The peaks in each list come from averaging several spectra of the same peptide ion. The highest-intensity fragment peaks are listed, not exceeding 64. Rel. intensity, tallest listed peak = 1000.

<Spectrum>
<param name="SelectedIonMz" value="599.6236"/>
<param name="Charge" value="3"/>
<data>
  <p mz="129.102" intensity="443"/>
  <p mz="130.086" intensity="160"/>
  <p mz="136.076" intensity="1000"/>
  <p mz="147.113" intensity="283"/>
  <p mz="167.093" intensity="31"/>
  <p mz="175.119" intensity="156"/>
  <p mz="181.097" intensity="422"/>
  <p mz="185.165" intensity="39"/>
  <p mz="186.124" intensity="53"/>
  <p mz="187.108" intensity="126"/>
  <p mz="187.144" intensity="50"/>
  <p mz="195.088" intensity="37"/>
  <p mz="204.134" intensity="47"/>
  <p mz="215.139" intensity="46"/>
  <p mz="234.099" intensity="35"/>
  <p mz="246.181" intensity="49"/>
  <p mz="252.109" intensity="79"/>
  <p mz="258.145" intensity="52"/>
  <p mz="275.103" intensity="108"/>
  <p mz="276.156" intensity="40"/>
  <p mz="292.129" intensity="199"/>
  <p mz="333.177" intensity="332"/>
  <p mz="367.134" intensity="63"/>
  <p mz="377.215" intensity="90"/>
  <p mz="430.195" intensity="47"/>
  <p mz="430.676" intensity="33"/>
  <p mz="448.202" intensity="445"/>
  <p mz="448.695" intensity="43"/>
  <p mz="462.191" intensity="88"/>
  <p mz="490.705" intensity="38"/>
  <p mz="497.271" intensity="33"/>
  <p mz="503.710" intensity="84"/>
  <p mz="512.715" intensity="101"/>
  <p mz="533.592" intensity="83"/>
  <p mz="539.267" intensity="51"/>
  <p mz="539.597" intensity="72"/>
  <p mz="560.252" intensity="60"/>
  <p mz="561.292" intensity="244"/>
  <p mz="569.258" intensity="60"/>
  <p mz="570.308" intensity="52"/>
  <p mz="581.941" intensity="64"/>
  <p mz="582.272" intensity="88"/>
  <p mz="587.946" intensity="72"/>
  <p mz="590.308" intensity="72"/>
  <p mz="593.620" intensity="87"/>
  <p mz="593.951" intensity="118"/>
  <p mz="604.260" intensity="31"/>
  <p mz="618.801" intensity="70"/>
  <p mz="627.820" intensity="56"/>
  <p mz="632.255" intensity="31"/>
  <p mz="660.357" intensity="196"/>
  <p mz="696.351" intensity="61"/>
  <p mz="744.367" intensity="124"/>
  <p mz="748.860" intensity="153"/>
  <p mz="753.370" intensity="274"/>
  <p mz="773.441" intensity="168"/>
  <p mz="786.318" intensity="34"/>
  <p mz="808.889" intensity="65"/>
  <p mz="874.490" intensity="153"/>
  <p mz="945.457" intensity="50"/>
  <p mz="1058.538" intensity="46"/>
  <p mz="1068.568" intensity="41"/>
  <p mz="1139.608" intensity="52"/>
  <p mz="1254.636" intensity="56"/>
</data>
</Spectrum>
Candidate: YQGGHN(+0.98)AGHTLVIN(+0.98)GEK
Assignment confidence: 0.99
PTMs: deamidation on N6 and deamidation on N14 | Share of listed intensity explained: 74% | From protein: Adenylosuccinate synthetase (purA, P0A7D4) | Protein positions: 34-50 | Organism: Escherichia coli | Stretches of unproven order: Y1-Q2
Fragment annotation: 147.113 y1, 276.156 y2, 333.177 y3, 167.093 y3++, 448.202 y4, 561.292 y5, 660.357 y6, 773.441 y7, 874.490 y8, 1068.568 y10, 1139.608 y11, 570.308 y11++, 1254.636 y12, 627.820 y12++, 696.351 y13++, 753.370 y15++, 292.129 b2, 786.318 b8, 462.191 b9++, 512.715 b10++, 569.258 b11++, 129.102 y1-H2O, 130.086 y1-NH3, 258.145 y2-H2O, 430.195 y4-H2O, 497.271 y9-H2O++, 744.367 y15-H2O++, 808.889 y16-NH3++, 275.103 b2-NH3, 503.710 b10-H2O++, 560.252 b11-H2O++, 593.620 precursor-H2O+++, 593.951 precursor-NH3+++, 187.144 int TL-CO, 195.088 int GH, 215.139 int TL, 252.109 int GGH, 367.134 int GGHN(+0.98), 136.076 immonium Y

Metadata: The sample was taken from Escherichia coli. Note that fragmentation was by HCD.